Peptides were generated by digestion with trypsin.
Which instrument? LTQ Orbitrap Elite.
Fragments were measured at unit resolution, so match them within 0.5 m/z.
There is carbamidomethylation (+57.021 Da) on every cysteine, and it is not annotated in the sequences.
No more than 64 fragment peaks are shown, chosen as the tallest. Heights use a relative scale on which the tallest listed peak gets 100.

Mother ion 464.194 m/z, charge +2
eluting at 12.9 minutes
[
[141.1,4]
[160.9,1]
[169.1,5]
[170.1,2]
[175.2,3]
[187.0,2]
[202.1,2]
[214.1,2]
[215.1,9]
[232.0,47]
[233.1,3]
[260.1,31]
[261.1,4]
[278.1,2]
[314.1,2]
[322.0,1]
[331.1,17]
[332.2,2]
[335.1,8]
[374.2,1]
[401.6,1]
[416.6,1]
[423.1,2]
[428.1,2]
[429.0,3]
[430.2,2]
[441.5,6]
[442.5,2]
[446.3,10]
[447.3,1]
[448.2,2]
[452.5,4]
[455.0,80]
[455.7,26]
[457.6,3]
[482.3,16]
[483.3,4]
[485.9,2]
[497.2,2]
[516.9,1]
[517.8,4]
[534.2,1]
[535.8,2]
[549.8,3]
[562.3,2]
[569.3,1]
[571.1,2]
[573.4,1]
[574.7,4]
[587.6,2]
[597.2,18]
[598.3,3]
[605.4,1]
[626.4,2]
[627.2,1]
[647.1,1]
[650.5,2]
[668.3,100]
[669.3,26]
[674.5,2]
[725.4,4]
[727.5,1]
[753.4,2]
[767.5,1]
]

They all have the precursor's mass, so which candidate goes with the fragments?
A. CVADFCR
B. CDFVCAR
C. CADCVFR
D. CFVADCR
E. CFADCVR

A, i.e. CVADFCR. Matched b and y ions stand at 10 for A, 4 for B, 5 for C, 5 for D and 3 for E.

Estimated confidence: confident, 99%
Peak labels: y1 = 175.2, a2 = 232.0, b2 = 260.1, b3 = 331.1, y2 = 335.1, b4 = 446.3, b4 13C = 447.3, precursor-H2O 2+ = 455.0, y3 = 482.3, y3 13C = 483.3, y4 = 597.2, y4 13C = 598.3, y5 = 668.3, y5 13C = 669.3, b6 = 753.4